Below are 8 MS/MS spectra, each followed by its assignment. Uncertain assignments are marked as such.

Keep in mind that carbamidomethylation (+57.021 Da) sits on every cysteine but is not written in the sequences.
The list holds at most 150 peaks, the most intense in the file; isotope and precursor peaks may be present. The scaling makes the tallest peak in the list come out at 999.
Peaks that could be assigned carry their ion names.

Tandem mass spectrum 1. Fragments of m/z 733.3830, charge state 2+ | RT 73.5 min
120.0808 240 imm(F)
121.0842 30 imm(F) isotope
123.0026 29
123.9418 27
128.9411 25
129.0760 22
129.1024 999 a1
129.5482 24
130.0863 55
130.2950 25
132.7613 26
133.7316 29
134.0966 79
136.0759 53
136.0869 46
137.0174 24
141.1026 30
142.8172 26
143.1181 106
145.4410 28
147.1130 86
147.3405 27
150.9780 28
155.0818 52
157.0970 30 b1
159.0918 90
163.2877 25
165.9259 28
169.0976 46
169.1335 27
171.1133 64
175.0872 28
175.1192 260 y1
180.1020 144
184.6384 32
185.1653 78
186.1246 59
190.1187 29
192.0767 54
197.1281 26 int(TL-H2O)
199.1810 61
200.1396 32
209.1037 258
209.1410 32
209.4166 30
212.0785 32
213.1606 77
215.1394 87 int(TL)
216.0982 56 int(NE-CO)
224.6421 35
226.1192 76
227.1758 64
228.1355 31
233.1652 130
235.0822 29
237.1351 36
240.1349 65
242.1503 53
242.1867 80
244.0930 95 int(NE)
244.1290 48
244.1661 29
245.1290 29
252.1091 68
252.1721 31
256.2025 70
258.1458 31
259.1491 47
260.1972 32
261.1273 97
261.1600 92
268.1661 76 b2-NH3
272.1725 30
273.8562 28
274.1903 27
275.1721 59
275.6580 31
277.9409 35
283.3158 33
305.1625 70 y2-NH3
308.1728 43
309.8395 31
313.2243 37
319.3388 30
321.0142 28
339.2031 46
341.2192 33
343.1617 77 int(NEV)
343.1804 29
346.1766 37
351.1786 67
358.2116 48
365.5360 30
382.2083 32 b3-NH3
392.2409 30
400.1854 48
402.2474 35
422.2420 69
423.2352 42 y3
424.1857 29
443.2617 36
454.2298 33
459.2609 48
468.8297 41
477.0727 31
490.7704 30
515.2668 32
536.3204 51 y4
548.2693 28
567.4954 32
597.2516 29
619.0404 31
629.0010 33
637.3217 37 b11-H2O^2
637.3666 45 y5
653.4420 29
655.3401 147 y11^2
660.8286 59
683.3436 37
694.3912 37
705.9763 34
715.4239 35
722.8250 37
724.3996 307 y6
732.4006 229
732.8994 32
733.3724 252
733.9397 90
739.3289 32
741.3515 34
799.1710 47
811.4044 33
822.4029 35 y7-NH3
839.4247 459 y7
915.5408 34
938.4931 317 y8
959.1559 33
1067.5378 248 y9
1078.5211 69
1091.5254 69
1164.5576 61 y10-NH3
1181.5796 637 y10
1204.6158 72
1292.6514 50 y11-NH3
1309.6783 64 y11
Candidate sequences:
- [Carbamyl]-IKNEVDSTLTFR: 0.99

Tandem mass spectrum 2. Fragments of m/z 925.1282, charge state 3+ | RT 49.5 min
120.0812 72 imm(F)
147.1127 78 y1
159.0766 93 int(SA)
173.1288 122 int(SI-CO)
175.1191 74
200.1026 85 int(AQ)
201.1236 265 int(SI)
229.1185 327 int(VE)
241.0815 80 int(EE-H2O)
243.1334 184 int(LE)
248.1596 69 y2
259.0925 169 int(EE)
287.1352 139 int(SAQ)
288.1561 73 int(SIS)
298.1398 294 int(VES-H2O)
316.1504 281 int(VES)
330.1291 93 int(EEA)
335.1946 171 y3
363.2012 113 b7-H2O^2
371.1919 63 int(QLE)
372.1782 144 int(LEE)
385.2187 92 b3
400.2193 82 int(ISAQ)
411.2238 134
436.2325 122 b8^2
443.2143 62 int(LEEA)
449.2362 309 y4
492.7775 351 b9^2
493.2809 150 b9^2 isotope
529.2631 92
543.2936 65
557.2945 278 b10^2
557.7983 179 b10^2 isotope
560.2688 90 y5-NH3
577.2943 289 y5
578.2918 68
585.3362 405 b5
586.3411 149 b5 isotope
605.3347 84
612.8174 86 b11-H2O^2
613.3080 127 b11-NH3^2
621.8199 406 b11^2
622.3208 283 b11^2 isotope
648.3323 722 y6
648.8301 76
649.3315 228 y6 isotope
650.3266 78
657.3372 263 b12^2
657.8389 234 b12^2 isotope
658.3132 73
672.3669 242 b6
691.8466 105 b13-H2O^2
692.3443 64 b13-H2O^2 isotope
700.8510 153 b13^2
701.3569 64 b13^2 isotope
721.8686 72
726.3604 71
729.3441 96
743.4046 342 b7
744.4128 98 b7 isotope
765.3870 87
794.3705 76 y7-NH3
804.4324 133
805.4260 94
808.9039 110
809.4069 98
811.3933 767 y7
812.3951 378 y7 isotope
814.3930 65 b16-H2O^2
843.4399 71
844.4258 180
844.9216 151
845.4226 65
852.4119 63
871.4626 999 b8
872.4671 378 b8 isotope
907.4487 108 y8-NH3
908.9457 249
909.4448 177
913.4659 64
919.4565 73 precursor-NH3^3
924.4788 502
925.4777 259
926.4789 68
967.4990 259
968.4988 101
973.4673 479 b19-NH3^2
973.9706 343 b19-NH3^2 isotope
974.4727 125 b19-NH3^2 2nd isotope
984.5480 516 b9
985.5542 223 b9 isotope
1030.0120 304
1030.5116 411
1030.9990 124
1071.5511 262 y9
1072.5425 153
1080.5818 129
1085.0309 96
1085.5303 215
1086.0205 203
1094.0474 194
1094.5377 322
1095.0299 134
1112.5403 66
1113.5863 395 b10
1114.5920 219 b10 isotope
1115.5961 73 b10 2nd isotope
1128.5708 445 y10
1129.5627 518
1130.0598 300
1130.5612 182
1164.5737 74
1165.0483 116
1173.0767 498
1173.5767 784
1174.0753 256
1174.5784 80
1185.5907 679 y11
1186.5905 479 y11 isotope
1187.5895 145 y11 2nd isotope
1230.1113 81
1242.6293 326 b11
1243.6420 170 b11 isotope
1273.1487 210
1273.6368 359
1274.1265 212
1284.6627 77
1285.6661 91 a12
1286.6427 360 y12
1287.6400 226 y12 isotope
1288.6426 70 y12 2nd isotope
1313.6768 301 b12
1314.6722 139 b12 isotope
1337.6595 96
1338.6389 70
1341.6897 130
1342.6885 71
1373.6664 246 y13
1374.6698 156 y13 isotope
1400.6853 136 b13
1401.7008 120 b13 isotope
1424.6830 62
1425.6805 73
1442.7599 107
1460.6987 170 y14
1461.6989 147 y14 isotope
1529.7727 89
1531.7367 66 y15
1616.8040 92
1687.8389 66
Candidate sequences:
- RVESISAQLEEASSTGGFLYAQNSTK: 0.90

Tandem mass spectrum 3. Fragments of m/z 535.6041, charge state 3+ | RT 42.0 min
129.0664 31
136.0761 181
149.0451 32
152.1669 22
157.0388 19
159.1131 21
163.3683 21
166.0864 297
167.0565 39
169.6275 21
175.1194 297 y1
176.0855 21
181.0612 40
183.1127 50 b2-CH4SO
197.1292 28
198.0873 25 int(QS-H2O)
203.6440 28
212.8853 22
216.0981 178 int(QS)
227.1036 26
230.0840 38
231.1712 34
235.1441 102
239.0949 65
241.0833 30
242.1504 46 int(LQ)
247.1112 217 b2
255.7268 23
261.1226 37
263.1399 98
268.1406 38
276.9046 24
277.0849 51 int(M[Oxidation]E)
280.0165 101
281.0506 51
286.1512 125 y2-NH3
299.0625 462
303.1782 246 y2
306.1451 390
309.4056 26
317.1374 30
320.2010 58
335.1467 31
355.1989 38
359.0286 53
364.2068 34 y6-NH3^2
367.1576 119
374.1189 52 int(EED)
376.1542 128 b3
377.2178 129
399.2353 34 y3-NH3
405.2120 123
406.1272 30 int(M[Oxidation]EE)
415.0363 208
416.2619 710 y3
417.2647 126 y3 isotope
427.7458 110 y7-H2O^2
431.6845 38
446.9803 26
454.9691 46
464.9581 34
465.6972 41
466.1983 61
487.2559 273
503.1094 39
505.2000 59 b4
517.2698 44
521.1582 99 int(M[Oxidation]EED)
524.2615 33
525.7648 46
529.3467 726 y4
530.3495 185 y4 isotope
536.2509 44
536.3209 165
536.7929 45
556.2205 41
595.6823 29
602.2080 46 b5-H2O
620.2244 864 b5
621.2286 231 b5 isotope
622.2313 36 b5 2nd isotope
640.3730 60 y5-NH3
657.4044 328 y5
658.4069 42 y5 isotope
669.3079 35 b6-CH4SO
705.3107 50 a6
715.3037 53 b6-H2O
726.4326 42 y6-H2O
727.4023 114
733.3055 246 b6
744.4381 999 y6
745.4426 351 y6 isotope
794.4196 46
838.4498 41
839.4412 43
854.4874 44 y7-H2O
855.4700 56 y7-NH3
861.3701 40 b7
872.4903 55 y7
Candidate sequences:
- VM[Oxidation]EEDLQSQLLQR: 0.99

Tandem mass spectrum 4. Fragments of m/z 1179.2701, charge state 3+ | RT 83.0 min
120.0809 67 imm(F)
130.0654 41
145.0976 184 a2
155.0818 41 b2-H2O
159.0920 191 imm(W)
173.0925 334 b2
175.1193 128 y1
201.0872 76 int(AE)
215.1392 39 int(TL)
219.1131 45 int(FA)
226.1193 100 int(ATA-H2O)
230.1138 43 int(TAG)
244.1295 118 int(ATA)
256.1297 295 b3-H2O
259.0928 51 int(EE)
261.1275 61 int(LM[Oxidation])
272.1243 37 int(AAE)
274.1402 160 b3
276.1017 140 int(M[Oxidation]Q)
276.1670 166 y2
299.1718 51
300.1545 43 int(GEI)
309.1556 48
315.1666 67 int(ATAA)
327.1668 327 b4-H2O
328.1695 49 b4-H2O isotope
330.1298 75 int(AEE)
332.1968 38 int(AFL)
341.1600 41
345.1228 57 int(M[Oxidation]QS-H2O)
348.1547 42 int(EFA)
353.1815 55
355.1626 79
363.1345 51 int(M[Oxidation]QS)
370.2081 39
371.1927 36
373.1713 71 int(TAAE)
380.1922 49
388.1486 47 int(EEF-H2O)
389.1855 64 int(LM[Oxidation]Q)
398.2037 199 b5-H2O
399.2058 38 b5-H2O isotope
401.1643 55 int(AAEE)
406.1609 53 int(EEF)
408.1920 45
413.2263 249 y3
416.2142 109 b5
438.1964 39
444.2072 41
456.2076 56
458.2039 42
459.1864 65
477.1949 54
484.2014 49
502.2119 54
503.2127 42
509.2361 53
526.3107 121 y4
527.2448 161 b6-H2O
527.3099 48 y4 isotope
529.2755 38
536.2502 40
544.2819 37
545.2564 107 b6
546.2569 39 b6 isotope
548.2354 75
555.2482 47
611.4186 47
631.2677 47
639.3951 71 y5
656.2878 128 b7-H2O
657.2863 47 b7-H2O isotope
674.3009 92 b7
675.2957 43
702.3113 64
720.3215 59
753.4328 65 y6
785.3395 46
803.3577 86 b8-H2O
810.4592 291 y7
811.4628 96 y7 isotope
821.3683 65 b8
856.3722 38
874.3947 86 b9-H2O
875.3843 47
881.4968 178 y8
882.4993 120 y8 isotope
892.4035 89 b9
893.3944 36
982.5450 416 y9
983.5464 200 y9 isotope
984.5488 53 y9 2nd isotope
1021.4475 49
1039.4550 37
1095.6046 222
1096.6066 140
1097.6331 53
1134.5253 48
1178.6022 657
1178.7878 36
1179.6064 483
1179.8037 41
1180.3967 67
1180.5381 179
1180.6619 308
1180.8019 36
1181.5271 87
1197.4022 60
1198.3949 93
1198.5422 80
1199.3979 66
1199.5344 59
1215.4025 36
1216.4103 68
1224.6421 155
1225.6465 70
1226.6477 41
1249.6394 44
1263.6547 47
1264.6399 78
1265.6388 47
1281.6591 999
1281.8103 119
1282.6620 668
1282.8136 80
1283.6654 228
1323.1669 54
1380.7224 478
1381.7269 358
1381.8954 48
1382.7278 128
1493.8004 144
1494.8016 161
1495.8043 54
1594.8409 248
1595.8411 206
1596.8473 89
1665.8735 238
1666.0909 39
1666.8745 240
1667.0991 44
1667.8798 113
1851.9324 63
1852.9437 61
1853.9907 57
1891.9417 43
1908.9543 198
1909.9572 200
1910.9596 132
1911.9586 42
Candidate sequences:
- TATAAEEFAFLM[Oxidation]QSLGWATLVGEITAGNLLHTR: 0.99

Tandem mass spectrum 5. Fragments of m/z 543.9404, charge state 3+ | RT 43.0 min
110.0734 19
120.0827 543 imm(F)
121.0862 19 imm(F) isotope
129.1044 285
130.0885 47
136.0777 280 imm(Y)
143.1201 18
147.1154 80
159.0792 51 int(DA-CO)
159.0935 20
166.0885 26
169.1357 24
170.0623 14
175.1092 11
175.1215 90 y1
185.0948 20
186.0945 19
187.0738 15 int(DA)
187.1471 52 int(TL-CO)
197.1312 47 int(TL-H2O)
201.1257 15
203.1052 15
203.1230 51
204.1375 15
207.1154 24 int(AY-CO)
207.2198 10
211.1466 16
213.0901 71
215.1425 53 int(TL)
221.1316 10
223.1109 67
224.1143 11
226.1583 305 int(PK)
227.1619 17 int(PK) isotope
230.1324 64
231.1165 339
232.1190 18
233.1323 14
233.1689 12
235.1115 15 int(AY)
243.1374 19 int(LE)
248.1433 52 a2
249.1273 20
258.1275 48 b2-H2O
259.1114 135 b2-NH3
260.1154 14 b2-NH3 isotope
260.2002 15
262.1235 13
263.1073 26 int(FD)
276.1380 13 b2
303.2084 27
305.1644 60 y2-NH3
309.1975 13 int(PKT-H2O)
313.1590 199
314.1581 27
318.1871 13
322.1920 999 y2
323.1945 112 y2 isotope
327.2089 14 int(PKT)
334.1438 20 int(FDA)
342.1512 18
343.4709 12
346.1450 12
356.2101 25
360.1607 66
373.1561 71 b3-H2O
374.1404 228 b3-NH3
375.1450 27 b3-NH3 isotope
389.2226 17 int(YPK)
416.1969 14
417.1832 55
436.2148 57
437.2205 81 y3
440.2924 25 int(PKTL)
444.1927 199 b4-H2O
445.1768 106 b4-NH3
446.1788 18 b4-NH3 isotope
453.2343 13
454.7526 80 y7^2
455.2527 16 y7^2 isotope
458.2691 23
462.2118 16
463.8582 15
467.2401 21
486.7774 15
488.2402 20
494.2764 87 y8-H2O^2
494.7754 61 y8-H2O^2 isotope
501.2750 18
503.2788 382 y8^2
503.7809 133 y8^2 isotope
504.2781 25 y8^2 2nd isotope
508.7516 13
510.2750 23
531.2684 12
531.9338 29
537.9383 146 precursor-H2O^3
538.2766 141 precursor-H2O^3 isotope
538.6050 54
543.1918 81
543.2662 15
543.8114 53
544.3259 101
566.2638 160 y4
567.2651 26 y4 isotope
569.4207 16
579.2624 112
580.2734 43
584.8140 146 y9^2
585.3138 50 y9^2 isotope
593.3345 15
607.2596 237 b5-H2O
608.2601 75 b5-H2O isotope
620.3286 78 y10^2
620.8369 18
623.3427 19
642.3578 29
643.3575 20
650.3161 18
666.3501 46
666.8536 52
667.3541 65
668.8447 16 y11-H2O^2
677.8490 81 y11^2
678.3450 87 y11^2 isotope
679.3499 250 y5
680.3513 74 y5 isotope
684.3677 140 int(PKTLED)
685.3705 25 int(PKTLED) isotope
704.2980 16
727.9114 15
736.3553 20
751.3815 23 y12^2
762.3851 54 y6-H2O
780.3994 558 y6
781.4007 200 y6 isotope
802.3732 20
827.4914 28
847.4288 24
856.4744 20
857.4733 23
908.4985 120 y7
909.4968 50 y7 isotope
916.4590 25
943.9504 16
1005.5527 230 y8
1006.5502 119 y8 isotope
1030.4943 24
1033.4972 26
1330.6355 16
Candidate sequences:
- QFDAYPKTLEDFR: 0.99

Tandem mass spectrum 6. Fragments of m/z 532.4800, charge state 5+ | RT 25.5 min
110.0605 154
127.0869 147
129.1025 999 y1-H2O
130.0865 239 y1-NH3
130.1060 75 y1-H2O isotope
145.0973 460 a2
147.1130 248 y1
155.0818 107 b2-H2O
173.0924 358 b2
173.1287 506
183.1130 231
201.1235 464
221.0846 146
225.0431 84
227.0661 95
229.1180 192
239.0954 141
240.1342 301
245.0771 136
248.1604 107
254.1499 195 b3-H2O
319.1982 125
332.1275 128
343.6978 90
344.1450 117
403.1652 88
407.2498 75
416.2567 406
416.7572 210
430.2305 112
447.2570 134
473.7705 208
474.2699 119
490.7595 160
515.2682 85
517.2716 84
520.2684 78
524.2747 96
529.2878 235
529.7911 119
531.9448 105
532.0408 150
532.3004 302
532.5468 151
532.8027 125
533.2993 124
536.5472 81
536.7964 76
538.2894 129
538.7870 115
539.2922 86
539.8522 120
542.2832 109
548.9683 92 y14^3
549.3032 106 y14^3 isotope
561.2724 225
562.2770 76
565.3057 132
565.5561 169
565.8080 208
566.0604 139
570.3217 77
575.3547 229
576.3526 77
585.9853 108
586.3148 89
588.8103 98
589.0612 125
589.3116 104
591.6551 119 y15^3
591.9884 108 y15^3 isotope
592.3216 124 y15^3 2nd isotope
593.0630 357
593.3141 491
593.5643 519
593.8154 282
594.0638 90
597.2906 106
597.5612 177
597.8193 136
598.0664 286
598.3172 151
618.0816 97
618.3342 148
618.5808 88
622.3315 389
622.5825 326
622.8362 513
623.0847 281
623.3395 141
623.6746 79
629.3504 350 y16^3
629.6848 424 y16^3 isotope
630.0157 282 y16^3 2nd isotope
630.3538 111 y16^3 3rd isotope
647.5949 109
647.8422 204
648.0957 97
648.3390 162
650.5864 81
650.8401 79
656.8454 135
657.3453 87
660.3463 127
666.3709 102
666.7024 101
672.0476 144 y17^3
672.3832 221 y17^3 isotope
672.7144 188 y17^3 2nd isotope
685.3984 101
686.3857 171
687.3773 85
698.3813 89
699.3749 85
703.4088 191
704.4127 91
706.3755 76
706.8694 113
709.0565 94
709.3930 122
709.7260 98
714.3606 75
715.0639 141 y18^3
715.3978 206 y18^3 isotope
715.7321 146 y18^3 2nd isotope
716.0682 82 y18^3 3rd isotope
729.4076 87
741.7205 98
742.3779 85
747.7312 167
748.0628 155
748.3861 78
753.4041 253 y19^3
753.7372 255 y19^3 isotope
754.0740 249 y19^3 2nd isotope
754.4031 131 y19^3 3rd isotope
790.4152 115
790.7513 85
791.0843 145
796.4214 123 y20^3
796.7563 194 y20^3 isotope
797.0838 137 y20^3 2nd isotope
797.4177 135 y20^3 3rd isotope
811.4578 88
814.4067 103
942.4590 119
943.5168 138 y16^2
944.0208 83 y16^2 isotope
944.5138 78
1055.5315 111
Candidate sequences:
- ATVEDEKLQGKIN[Deamidated]DEDKQKILDK: 0.35
- ATVEDEKLQ[Deamidated]GKINDEDKQKILDK: 0.30
- ATVEDEKLQGKINDEDKQ[Deamidated]KILDK: 0.25
The doubt is over which residue is modified.

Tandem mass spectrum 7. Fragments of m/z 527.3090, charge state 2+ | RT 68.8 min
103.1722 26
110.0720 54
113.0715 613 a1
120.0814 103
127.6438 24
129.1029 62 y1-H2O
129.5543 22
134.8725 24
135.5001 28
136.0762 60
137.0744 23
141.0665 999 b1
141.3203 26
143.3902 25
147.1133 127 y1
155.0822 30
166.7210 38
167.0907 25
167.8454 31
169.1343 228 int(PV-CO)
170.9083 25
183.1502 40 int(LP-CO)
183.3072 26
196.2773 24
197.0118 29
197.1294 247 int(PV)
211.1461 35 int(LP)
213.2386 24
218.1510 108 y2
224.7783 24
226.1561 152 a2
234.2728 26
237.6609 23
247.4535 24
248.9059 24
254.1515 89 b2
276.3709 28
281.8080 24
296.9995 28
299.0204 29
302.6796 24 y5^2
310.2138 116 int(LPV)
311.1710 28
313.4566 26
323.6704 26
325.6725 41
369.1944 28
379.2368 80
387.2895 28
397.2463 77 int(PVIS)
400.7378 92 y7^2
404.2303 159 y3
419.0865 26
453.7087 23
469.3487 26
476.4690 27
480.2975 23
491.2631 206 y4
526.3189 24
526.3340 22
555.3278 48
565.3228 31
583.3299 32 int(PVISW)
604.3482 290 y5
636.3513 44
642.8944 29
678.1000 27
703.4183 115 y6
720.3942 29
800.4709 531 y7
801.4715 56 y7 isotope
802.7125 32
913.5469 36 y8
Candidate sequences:
- [Carbamyl]-PLPVISWAK: 0.99

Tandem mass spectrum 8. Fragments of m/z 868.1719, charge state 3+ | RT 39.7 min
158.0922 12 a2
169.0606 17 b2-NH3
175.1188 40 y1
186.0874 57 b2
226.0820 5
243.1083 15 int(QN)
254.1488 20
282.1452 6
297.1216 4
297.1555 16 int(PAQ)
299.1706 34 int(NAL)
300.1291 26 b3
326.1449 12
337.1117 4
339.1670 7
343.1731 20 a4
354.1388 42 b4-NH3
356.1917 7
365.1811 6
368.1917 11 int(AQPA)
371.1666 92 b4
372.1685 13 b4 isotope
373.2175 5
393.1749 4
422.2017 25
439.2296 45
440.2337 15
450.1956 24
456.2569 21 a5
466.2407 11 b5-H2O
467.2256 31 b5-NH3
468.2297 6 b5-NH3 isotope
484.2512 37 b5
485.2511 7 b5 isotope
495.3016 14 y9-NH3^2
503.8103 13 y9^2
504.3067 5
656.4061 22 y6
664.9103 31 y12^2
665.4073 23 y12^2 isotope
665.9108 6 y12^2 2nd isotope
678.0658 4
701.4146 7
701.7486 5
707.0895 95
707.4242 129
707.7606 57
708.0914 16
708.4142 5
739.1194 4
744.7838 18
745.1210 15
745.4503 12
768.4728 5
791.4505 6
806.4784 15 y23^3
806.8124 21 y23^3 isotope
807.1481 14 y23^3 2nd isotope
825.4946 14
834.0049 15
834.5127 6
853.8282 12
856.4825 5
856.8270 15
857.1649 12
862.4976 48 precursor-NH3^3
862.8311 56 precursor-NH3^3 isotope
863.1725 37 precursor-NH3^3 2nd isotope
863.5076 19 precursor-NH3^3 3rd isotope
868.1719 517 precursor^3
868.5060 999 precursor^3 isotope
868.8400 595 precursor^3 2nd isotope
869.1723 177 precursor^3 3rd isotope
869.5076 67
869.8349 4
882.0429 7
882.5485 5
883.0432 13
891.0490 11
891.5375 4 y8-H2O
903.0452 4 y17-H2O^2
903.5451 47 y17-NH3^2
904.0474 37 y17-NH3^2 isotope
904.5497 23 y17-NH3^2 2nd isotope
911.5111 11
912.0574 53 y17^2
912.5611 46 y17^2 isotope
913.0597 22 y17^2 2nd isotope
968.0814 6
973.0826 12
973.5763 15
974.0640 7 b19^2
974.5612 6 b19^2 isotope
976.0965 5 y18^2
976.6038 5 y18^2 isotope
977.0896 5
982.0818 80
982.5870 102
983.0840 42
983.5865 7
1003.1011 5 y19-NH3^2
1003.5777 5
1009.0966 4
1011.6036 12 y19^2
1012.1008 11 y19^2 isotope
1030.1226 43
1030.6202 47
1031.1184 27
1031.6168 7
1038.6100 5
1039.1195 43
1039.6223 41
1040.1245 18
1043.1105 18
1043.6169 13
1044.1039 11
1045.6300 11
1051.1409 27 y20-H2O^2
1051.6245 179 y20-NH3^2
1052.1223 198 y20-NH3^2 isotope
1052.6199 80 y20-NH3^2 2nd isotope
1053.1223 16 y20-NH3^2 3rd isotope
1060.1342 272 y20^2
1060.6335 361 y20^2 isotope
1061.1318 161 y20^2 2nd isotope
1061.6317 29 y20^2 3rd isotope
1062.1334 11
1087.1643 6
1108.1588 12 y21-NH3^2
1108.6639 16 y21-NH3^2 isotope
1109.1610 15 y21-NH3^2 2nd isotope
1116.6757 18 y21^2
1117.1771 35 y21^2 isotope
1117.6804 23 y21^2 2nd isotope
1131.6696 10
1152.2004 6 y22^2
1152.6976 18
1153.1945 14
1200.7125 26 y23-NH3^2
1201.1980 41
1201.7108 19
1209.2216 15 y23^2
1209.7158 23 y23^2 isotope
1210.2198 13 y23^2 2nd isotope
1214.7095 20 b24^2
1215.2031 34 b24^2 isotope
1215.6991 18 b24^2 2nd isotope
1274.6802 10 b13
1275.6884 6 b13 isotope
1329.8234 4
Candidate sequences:
- GQNALPAQPAGLRPPKPPRPASLLR: 0.90

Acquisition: Origin (species): Homo sapiens. Cleaved with trypsin. Fragmentation used: HCD.